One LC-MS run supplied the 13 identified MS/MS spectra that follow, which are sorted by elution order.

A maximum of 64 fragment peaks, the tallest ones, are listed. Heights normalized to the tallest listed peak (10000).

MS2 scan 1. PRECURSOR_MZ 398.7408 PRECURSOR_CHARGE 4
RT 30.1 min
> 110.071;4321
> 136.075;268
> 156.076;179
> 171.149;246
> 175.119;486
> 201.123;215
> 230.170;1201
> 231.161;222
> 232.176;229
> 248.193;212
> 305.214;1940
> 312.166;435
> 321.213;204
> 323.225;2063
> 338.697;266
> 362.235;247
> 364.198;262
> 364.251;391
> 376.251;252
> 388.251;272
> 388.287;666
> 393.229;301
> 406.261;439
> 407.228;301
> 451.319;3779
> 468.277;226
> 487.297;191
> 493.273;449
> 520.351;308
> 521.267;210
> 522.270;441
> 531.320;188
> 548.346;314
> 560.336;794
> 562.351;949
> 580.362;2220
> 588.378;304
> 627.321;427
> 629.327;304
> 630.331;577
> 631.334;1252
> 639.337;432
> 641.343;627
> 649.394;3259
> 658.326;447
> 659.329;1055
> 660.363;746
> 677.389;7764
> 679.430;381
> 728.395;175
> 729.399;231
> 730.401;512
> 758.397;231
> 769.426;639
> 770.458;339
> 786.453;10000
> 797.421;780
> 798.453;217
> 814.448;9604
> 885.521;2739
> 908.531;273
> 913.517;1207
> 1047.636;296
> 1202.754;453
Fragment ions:
451.32 → y1 +K[+304.2071]
580.36 → y2 +E
679.43 → y3 +V
231.16 → b1++ +[+304.2071]-R
548.35 → b2 +S
677.39 → b3 +E
814.45 → b4 +H
913.52 → b5 +V
562.35 → y2-H2O
531.32 → b2-NH3
660.36 → b3-NH3
797.42 → b4-NH3
520.35 → a2
649.39 → a3
786.45 → a4
885.52 → a5
110.07 → imm H
305.21 → whole tag
ID: [+304.2071]-RSEHVVEK[+304.2071] (confidence 0.99)
Molecular formula: C57[13C]14H120N16[15N]4O20 | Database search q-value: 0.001 | Source protein: Surfeit locus protein 6 (Surf6, P70279) | Position in protein: 304-311 | Species: Mus musculus | Neutral mass: 1590.934 Da

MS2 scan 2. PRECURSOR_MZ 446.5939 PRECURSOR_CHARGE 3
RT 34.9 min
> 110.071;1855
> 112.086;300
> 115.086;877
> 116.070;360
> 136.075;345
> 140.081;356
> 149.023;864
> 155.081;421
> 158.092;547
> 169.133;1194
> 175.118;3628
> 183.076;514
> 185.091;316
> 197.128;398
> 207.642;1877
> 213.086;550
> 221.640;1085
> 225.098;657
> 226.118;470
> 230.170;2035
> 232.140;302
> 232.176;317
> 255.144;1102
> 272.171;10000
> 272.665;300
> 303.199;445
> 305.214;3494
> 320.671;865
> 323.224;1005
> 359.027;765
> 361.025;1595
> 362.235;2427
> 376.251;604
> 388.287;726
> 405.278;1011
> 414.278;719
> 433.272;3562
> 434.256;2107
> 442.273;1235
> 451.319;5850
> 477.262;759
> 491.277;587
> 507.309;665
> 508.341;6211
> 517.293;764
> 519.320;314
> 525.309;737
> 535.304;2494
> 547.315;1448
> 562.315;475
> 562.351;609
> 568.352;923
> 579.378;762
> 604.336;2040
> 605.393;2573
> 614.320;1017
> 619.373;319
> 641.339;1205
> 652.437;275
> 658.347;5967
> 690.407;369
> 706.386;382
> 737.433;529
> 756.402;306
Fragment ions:
451.32 → y1 +K[+304.2071]
508.34 → y2 +G
605.39 → y3 +P
303.20 → y3++
362.24 → b1 +[+304.2071]-G
433.27 → b2 +A
547.32 → b3 +N
604.34 → b4 +G
405.28 → a2
519.32 → a3
305.21 → whole tag
ID: [+304.2071]-GANGEPGK[+304.2071] (confidence 0.99)
Molecular formula: C45[13C]14H98N12[15N]4O18 | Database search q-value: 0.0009 | Source protein: Collagen alpha-1(II) chain (Col2a1, P28481) | Position in protein: 609-616 | Species: Mus musculus | Neutral mass: 1336.760 Da

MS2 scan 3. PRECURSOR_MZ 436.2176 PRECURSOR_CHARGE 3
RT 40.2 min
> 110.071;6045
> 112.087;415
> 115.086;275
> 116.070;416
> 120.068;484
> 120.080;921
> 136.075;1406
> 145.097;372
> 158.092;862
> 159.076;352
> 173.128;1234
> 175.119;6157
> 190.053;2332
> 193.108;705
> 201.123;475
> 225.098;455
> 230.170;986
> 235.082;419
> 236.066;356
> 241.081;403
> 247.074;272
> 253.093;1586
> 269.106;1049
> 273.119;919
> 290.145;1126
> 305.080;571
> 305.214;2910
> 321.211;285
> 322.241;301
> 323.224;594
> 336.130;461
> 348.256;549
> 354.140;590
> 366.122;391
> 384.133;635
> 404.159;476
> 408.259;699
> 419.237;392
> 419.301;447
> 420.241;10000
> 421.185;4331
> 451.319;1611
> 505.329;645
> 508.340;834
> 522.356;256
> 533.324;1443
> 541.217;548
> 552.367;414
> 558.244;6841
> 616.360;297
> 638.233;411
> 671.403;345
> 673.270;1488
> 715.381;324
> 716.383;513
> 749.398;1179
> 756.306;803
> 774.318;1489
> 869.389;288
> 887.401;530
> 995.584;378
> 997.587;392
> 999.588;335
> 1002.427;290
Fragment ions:
175.12 → y1 +R
290.15 → y2 +D
421.19 → y3 +M
558.24 → y4 +H
673.27 → y5 +D
774.32 → y6 +T
887.40 → y7 +I
420.24 → b1 +[+304.2071]-D
533.32 → b2 +I
749.40 → b4 +TD
158.09 → y1-NH3
273.12 → y2-NH3
404.16 → y3-NH3
541.22 → y4-NH3
756.31 → y6-H2O
869.39 → y7-H2O
616.36 → b3-H2O
505.33 → a2
225.10 → internal DH-CO
247.07 → internal MD
253.09 → internal DH
269.11 → internal HM
336.13 → internal TDH-H2O
354.14 → internal TDH
384.13 → internal DHM
110.07 → imm H
112.09 → imm R-NH3
305.21 → whole tag
ID: [+304.2071]-DITDHMDR (confidence 0.99)
Molecular formula: C47[13C]7H88N14[15N]2O19S | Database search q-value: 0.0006 | Neutral mass: 1305.631 Da

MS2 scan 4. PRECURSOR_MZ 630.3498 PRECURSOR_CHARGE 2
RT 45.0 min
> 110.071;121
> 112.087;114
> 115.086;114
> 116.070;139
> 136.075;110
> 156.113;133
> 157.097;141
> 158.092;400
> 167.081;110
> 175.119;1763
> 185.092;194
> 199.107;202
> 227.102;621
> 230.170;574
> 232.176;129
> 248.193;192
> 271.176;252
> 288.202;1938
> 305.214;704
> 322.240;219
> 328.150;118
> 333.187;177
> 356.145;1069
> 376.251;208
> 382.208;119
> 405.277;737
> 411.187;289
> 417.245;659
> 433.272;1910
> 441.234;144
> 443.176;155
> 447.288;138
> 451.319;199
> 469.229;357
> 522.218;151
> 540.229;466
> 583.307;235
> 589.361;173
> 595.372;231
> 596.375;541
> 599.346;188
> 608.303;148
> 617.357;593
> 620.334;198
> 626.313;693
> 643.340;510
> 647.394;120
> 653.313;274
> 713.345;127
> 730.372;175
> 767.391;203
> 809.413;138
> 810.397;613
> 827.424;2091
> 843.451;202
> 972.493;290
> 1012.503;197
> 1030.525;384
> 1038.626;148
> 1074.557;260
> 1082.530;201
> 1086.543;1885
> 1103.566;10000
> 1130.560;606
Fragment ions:
175.12 → y1 +R
288.20 → y2 +L
417.25 → y3 +E
643.34 → y5 +PE
730.37 → y6 +S
827.42 → y7 +P
433.27 → b1 +[+304.2071]-Q
617.36 → b3 +PS
843.45 → b5 +PE
972.49 → b6 +E
158.09 → y1-NH3
271.18 → y2-NH3
626.31 → y5-NH3
713.35 → y6-NH3
809.41 → y7-H2O
810.40 → y7-NH3
599.35 → b3-H2O
405.28 → a1
589.36 → a3
356.15 → internal PEE
411.19 → internal PSPE
443.18 → internal SPEE
469.23 → internal PEEL
540.23 → internal PSPEE
653.31 → internal PSPEEL
112.09 → imm R-NH3
305.21 → whole tag
ID: [+304.2071]-QPSPEELR (confidence 0.99)
Molecular formula: C48[13C]7H91N13[15N]2O18 | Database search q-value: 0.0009 | Source protein: Protein PRRC2C (Prrc2c, Q3TLH4) | Position in protein: 499-506 | Species: Mus musculus | Neutral mass: 1258.685 Da

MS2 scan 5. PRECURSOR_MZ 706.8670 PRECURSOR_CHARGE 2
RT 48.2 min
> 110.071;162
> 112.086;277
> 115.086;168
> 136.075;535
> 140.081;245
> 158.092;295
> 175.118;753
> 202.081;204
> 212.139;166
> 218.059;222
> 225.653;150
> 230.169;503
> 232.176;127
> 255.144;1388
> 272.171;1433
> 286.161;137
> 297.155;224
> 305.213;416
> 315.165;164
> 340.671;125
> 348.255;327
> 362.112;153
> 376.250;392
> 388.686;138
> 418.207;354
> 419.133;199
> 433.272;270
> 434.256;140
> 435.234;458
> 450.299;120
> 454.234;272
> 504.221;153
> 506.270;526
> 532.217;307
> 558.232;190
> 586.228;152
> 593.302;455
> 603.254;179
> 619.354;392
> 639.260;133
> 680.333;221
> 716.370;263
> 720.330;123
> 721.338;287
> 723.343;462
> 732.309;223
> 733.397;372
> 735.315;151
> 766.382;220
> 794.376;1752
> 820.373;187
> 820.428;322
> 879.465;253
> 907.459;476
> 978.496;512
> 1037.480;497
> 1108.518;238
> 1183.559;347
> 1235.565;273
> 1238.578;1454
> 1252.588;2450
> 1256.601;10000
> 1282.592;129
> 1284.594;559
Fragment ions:
175.12 → y1 +R
272.17 → y2 +P
435.23 → y3 +Y
506.27 → y4 +A
619.35 → y5 +I
733.40 → y6 +N
820.43 → y7 +S
1037.48 → y9 +GC[+57.0215]
376.25 → b1 +[+304.2071]-A
433.27 → b2 +G
593.30 → b3 +C[+57.0215]
680.33 → b4 +S
794.38 → b5 +N
907.46 → b6 +I
978.50 → b7 +A
158.09 → y1-NH3
255.14 → y2-NH3
418.21 → y3-NH3
716.37 → y6-NH3
348.26 → a1
766.38 → a5
879.47 → a6
297.16 → internal SNI-H2O
315.17 → internal SNI
362.11 → internal C[+57.0215]SN
419.13 → internal GC[+57.0215]SN
112.09 → imm R-NH3
136.08 → imm Y
305.21 → whole tag
ID: [+304.2071]-AGC[+57.0215]SNIAYPR (confidence 0.99)
Molecular formula: C54[13C]7H98N16[15N]2O18S | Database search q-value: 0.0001 | Source protein: Sodium/myo-inositol cotransporter (Slc5a3, Q9JKZ2) | Position in protein: 344-353 | Species: Mus musculus | Neutral mass: 1411.719 Da

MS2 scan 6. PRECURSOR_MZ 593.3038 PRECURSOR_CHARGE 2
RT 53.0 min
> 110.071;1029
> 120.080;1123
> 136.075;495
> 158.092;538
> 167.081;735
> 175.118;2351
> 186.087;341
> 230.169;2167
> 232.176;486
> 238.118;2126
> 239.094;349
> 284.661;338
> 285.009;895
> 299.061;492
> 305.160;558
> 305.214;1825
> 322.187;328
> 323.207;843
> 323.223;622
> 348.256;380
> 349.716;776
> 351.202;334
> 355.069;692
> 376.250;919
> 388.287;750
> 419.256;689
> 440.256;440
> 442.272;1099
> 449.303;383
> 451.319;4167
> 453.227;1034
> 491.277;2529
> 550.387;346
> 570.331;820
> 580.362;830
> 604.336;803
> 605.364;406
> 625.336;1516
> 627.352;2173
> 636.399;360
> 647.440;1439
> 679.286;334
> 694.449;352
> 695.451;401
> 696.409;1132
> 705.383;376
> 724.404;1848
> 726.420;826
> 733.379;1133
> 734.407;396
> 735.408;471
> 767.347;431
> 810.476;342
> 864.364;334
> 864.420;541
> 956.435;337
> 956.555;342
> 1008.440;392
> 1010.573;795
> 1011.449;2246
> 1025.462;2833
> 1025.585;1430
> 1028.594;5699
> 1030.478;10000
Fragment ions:
175.12 → y1 +R
322.19 → y2 +F
453.23 → y3 +M
767.35 → y6 +ANE
419.26 → b1 +[+304.2071]-N
604.34 → b3 +AN
733.38 → b4 +E
864.42 → b5 +M
158.09 → y1-NH3
305.16 → y2-NH3
679.29 → y5-NH3
705.38 → a4
120.08 → imm F
305.21 → whole tag
ID: [+304.2071]-NANEMFR (confidence 0.90)
Molecular formula: C44[13C]7H81N13[15N]2O15S | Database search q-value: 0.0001 | Source protein: Cytoplasmic dynein 1 heavy chain 1 (Dync1h1, Q9JHU4) | Position in protein: 575-581 | Species: Mus musculus | Neutral mass: 1184.593 Da

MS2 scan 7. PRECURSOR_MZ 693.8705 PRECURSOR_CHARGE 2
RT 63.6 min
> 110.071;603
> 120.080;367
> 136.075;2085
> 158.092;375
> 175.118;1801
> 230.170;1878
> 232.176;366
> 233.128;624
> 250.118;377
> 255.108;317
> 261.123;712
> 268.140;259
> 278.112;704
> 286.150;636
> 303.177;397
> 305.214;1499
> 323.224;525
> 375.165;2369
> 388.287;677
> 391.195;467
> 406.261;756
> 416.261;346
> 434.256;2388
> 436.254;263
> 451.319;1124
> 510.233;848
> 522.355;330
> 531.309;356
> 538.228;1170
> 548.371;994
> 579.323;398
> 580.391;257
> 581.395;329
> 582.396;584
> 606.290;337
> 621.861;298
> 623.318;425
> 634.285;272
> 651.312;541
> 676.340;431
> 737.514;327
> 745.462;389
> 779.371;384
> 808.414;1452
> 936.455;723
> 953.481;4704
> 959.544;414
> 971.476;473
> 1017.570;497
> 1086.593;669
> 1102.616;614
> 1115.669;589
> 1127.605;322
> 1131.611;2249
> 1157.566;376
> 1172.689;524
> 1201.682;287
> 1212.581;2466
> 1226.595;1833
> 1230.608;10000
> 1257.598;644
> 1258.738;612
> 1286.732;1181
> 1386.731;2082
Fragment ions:
175.12 → y1 +R
303.18 → y2 +Q
416.26 → y3 +L
579.32 → y4 +Y
953.48 → y7 +PYN
434.26 → b1 +[+304.2071]-E
531.31 → b2 +P
808.41 → b4 +YN
971.48 → b5 +Y
158.09 → y1-NH3
286.15 → y2-NH3
676.34 → y5-NH3
936.46 → y7-NH3
406.26 → a1
1386.73 → prec
375.17 → internal PYN
391.20 → internal NYL
538.23 → internal PYNY
651.31 → internal PYNYL
779.37 → internal PYNYLQ
136.08 → imm Y
305.21 → whole tag
ID: [+304.2071]-EPYNYLQR (confidence 0.99)
Molecular formula: C57[13C]7H96N14[15N]2O18 | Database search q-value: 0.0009 | Source protein: Prolyl 3-hydroxylase 3 (P3h3, Q8CG70) | Position in protein: 153-160 | Species: Mus musculus | Neutral mass: 1385.726 Da

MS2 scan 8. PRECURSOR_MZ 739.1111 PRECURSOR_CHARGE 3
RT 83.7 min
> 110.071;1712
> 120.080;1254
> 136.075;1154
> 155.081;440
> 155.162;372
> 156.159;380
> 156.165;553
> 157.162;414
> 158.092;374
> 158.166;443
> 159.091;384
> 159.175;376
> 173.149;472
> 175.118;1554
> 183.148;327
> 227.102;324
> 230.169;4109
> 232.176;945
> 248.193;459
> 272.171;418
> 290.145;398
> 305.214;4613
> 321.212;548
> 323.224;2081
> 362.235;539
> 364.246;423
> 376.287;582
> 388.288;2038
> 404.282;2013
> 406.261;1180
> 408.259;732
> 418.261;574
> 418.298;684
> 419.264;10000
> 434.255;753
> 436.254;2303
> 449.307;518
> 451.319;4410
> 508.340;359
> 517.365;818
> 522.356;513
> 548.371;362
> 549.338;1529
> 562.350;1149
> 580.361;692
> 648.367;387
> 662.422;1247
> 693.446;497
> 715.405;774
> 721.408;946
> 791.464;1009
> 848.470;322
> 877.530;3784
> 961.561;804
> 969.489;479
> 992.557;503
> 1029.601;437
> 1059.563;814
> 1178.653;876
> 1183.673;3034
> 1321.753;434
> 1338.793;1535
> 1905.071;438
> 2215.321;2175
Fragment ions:
451.32 → y1 +K[+304.2071]
580.36 → y2 +E
693.45 → y3 +L
877.53 → y5 +PS
992.56 → y6 +D
436.25 → b1 +[+304.2071]-M
549.34 → b2 +L
662.42 → b3 +I
791.46 → b4 +E
1338.79 → b6 +K[+304.2071]D
562.35 → y2-H2O
408.26 → a1
2215.32 → prec
305.21 → whole tag
ID: [+304.2071]-MLIEK[+304.2071]DPSLEK[+304.2071] (confidence 0.99)
Molecular formula: C81[13C]21H174N16[15N]6O28S | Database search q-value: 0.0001 | Source protein: Periphilin-1 (Pphln1, Q8K2H1) | Position in protein: 332-342 | Species: Mus musculus | Neutral mass: 2214.311 Da

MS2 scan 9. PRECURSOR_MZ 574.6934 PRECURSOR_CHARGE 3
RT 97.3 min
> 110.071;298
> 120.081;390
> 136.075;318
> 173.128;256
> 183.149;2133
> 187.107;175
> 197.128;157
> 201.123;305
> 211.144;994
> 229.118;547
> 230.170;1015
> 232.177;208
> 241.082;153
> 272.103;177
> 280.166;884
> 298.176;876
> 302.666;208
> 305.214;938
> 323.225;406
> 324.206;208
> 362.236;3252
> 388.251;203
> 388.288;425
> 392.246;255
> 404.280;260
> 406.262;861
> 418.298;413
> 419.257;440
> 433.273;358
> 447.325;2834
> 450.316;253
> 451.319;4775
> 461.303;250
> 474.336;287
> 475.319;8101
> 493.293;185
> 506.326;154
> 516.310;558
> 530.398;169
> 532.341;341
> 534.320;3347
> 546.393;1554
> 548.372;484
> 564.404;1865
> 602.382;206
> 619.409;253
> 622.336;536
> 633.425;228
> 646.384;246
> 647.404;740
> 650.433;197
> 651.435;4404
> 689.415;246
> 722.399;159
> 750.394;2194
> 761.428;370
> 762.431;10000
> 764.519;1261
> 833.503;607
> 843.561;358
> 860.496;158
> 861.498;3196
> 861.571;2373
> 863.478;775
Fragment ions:
451.32 → y1 +K[+304.2071]
564.40 → y2 +L
651.44 → y3 +S
764.52 → y4 +L
861.57 → y5 +P
406.26 → b1 +[+304.2071]-T
534.32 → b2 +Q
647.40 → b3 +I
762.43 → b4 +D
861.50 → b5 +V
546.39 → y2-H2O
633.43 → y3-H2O
843.56 → y5-H2O
516.31 → b2-H2O
506.33 → a2
619.41 → a3
833.50 → a5
173.13 → internal LS-CO
183.15 → internal PL-CO
197.13 → internal VP
201.12 → internal LS
211.14 → internal PL
229.12 → internal ID
280.17 → internal PLS-H2O
298.18 → internal PLS
305.21 → whole tag
ID: [+304.2071]-TQIDVPLSLK[+304.2071] (confidence 0.99)
Molecular formula: C66[13C]14H138N14[15N]4O22 | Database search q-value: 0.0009 | Source protein: Receptor-interacting serine/threonine-protein kinase 1 (Ripk1, Q60855) | Position in protein: 106-115 | Species: Mus musculus | Neutral mass: 1721.058 Da

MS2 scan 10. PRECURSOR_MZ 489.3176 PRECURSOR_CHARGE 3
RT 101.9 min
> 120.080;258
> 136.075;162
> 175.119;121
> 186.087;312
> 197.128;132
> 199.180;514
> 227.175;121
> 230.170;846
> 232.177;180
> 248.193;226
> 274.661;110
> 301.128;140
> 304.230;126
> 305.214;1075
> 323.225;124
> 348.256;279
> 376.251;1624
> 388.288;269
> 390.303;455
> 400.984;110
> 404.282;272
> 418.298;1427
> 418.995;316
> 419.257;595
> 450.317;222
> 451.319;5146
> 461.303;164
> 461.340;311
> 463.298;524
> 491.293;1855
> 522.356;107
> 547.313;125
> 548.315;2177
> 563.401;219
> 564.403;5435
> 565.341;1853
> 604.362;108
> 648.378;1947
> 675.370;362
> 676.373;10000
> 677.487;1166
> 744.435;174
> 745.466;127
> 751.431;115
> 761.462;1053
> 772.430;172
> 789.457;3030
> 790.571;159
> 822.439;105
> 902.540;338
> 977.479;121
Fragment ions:
451.32 → y1 +K[+304.2071]
564.40 → y2 +L
677.49 → y3 +I
790.57 → y4 +I
491.29 → b1 +[+304.2071]-W
548.32 → b2 +G
676.37 → b3 +Q
789.46 → b4 +I
902.54 → b5 +I
772.43 → b4-NH3
463.30 → a1
648.38 → a3
761.46 → a4
186.09 → internal GQ
199.18 → internal II-CO
227.18 → internal II
305.21 → whole tag
ID: [+304.2071]-WGQIILK[+304.2071] (confidence 0.99)
Molecular formula: C58[13C]14H118N12[15N]4O15 | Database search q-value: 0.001 | Source protein: Aminopeptidase B (Rnpep, Q8VCT3) | Position in protein: 575-581 | Species: Mus musculus | Neutral mass: 1464.931 Da

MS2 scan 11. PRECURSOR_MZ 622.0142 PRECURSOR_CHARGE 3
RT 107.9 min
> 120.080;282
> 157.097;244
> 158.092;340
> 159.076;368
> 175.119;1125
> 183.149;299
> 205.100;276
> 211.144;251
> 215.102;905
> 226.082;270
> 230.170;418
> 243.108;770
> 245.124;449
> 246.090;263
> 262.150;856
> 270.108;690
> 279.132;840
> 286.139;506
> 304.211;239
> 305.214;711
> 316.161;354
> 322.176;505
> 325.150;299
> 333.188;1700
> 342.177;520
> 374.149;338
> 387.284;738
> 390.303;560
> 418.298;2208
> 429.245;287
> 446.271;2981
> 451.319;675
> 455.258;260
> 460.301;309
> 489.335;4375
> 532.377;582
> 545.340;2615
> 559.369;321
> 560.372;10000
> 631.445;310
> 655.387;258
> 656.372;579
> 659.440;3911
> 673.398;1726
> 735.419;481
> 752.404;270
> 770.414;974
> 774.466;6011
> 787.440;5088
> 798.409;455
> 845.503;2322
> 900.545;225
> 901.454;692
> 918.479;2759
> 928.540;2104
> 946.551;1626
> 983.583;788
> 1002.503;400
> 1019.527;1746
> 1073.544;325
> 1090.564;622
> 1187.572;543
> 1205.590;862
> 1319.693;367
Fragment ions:
175.12 → y1 +R
262.15 → y2 +S
333.19 → y3 +A
446.27 → y4 +L
545.34 → y5 +V
673.40 → y6 +Q
787.44 → y7 +N
918.48 → y8 +M
1019.53 → y9 +T
1090.56 → y10 +A
1205.59 → y11 +D
418.30 → b1 +[+304.2071]-L
489.34 → b2 +A
560.37 → b3 +A
659.44 → b4 +V
774.47 → b5 +D
845.50 → b6 +A
946.55 → b7 +T
1319.69 → b10 +MNQ
158.09 → y1-NH3
245.12 → y2-NH3
316.16 → y3-NH3
429.25 → y4-NH3
655.39 → y6-H2O
656.37 → y6-NH3
770.41 → y7-NH3
901.45 → y8-NH3
1002.50 → y9-NH3
1073.54 → y10-NH3
1187.57 → y11-H2O
928.54 → b7-H2O
390.30 → a1
532.38 → a3
631.45 → a4
159.08 → internal AS
215.10 → internal VD
243.11 → internal NQ
246.09 → internal MN
286.14 → internal AVD
342.18 → internal NQV
374.15 → internal MNQ
455.26 → internal NQVL
305.21 → whole tag
ID: [+304.2071]-LAAVDATMNQVLASR (confidence 0.99)
Molecular formula: C73[13C]7H139N21[15N]2O25S | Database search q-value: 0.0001 | Source protein: Protein disulfide-isomerase A6 (Pdia6, Q3TML0) | Position in protein: 222-236 | Species: Mus musculus | Neutral mass: 1863.021 Da

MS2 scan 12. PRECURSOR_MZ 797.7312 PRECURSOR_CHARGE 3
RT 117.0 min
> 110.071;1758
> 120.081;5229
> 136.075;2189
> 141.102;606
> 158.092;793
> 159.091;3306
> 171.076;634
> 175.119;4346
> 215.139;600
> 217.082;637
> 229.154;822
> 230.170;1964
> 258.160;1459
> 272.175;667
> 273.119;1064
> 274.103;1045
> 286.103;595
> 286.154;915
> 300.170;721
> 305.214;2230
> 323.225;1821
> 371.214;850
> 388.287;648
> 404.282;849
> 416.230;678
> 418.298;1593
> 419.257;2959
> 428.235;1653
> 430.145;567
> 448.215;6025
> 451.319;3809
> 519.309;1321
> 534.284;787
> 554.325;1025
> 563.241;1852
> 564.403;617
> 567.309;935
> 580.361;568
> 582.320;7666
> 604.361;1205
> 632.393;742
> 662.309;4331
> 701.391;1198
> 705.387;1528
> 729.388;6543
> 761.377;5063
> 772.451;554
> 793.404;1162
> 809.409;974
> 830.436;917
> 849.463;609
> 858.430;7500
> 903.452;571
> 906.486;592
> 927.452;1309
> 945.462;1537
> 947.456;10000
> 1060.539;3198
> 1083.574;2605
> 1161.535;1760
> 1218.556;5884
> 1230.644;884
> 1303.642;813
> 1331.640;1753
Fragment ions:
175.12 → y1 +R
448.22 → y4 +SAD
563.24 → y5 +D
662.31 → y6 +V
761.38 → y7 +V
947.46 → y8 +W
1060.54 → y9 +I
1230.64 → y11 +GL
419.26 → b1 +[+304.2071]-N
582.32 → b2 +Y
729.39 → b3 +F
858.43 → b4 +E
945.46 → b5 +S
1161.54 → b7 +TD
1218.56 → b8 +G
1331.64 → b9 +L
158.09 → y1-NH3
273.12 → y2-NH3
927.45 → b5-H2O
554.33 → a2
701.39 → a3
830.44 → a4
1303.64 → a9
217.08 → internal ES
258.16 → internal WV-CO
272.18 → internal IW-CO
274.10 → internal TDG
286.15 → internal WV
300.17 → internal IW
120.08 → imm F
136.08 → imm Y
159.09 → imm W
305.21 → whole tag
ID: [+304.2071]-NYFESTDGLIWVVDSADR (confidence 0.99)
Molecular formula: C101[13C]7H160N24[15N]2O35 | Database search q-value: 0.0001 | Source protein: ADP-ribosylation factor-like protein 2 (Arl2, Q9D0J4) | Position in protein: 79-96 | Species: Mus musculus | Neutral mass: 2390.172 Da

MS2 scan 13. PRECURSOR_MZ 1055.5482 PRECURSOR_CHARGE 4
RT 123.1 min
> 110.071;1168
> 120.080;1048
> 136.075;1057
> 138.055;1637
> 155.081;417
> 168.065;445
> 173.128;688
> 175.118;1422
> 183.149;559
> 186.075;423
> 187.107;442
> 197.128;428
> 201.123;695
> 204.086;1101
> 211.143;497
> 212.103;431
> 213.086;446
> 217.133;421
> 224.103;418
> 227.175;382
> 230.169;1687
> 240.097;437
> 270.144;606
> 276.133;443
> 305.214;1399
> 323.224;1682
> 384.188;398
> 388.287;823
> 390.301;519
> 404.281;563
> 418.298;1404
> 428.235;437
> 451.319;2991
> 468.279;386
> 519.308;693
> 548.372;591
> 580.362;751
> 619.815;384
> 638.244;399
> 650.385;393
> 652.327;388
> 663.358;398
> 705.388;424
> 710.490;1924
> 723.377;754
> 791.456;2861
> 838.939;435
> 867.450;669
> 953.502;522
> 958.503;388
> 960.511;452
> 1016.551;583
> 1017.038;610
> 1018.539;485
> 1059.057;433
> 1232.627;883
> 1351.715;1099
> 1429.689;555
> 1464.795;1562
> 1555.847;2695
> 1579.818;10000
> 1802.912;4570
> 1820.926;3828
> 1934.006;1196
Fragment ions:
451.32 → y1 +K[+304.2071]
580.36 → y2 +E
791.46 → y4 +PN
468.28 → b1 +[+304.2071]-Y
619.82 → b8++
1351.72 → b9 +I
1464.80 → b10 +I
1579.82 → b11 +D
838.94 → b12++ +P
867.45 → b13++ +G
1820.93 → b14 +S
1934.01 → b15 +I
1017.04 → b16++ +V
1802.91 → b14-H2O
958.50 → b15-H2O++
1059.06 → b17-NH3++
155.08 → internal PG
173.13 → internal SI-CO
187.11 → internal VS
201.12 → internal SI
212.10 → internal PN
213.09 → internal DP
227.18 → internal II
638.24 → internal PFDYD
120.08 → imm F
136.08 → imm Y
305.21 → whole tag
ID: [+304.2071]-YC[+57.0215]VRPNSGIIDPGSIVTVSVMLQPFDYDPNEK[+304.2071] (confidence 0.90)
Molecular formula: C176[13C]14H298N42[15N]4O57S2 | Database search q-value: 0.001 | Source protein: Vesicle-associated membrane protein-associated protein A (Vapa, Q9WV55) | Position in protein: 59-90 | Species: Mus musculus | Neutral mass: 4218.164 Da

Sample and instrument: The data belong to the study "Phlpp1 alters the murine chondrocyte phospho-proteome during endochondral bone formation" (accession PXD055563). The biological source of the sample is Mus musculus. The sample: material: chondrocytes; extract: total protein (unenriched); fraction: 12. For digestion, trypsin was used. The instrument in this experiment was Orbitrap Fusion Lumos.